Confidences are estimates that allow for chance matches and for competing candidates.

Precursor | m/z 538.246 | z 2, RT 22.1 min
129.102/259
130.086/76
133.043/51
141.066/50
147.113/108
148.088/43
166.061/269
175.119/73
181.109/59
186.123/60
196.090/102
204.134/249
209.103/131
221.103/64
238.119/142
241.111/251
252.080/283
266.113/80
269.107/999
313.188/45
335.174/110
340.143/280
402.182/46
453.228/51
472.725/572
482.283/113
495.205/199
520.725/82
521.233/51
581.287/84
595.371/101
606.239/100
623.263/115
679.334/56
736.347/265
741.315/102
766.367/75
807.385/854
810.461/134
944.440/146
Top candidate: MHALQC[+57.0215]MGK [99%]
Modified residues: carbamidomethylation on C6
Chemical formula: C43H74N14O12S3
Share of listed intensity explained: 75%
Source protein: Complement component C7 (c7a, A0A8C4FDD5)
Protein's organism: Dicentrarchus labrax
Order not shown by the fragments: none
Labelled peaks: 129.102 [y1-H2O] | 130.086 [y1-NH3] | 133.043 [immonium C(cam)] | 147.113 [y1] | 181.109 [int. HA-CO] | 186.123 [y2-H2O] | 204.134 [y2] | 209.103 [int. HA] | 241.111 [a2] | 269.107 [b2] | 313.188 [int. ALQ] | 335.174 [y3] | 340.143 [b3] | 402.182 [int. LQC[+57.0215]] | 453.228 [b4] | 472.725 [y8(2+)] | 495.205 [y4] | 581.287 [b5] | 606.239 [y5-NH3] | 623.263 [y5] | 736.347 [y6] | 741.315 [b6] | 807.385 [y7] | 944.440 [y8]

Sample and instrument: Derived from Dicentrarchus labrax. Conditions of this sample: material: blood serum. The peptides come from proteins digested with trypsin. Data acquired on Orbitrap Exploris 480.